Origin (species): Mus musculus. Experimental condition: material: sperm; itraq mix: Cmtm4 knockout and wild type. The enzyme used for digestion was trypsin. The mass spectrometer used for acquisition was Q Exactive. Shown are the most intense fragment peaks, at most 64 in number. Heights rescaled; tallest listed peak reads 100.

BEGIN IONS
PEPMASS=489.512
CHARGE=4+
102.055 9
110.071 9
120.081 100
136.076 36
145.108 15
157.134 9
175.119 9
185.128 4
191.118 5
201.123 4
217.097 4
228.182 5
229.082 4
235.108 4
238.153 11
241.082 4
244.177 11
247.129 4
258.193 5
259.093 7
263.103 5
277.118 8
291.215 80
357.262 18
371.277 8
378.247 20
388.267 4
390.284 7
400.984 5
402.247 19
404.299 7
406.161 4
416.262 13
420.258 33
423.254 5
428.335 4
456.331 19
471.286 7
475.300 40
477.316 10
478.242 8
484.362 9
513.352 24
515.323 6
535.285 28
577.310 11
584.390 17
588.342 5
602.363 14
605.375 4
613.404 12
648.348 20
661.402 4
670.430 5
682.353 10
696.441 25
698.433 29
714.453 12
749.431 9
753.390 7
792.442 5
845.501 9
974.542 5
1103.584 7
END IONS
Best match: [+144.1021]-VLVGANFEEVAFDEK[+144.1021]
Estimated probability: 99%
Modifications: an iTRAQ 4-plex tag on the N-terminus and an iTRAQ 4-plex tag on K15; Bond coverage: 14 of 14; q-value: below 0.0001; Stretches of unproven order: none
Marked peaks:
291.215,y1
420.258,y2
535.285,y3
682.353,y4
753.390,y5
244.177,b1
357.262,b2
456.331,b3
513.352,b4
584.390,b5
698.433,b6
845.501,b7
974.542,b8
1103.584,b9
402.247,y2-18
428.335,a3
235.108,FD-28 internal
241.082,EE-18 internal
259.093,EE internal
263.103,FD internal
277.118,FE internal
406.161,FEE internal
102.055,imm E
120.081,imm F
145.108,whole tag